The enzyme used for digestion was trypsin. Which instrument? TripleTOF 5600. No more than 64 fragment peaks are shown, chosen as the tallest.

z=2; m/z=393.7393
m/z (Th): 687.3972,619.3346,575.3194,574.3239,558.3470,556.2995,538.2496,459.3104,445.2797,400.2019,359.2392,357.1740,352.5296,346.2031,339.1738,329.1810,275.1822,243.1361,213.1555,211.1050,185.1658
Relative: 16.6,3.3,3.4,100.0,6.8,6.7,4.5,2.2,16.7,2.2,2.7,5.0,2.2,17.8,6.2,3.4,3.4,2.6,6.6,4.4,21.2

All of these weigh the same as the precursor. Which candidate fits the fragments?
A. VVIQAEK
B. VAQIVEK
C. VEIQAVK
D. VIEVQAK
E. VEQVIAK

VIEVQAK, option D.

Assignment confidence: 0.99
Assignments: 185.1658: a2; 213.1555: b2; 329.1810: y3-NH3; 346.2031: y3; 357.1740: int EVQ; 445.2797: y4; 556.2995: y5-H2O; 574.3239: y5; 687.3972: y6